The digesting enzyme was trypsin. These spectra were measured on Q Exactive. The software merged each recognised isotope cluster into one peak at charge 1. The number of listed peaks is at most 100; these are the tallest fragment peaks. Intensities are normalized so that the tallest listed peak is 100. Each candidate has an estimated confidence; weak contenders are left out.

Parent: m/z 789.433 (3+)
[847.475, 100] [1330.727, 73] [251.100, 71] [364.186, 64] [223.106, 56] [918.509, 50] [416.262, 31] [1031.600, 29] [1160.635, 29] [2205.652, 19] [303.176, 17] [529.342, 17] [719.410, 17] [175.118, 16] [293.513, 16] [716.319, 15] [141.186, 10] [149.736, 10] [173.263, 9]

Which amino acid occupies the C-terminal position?
R = arginine.

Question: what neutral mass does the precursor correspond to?
Computed: 2365.277 Da. Method: (m/z − 1.00728) × 3.

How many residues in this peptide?
Residue count: 22.

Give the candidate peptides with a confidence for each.
SYIIAGGLGGFGLELAQW(kyn)LIQR
Confidence: 0.90

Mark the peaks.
{"y1": 175.12, "y2": 303.18, "y3": 416.26, "y4": 529.34, "y5": 719.41, "y6": 847.48, "y7": 918.51, "y8": 1031.60, "y9": 1160.64, "y11": 1330.73, "b2": 251.10, "b3": 364.19, "a2": 223.11}

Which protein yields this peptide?
Fatty acid synthase (FASN, P49327), residues 1886 to 1907.

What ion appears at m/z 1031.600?
The m/z 1031.600 peak is y8, meaning the last 8 residues (LAQWLIQR), charge 1+.

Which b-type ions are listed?
b2 and b3.

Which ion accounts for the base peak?
At m/z 847.475 the ion is y6, which denotes the last 6 residues (QWLIQR), charge 1+.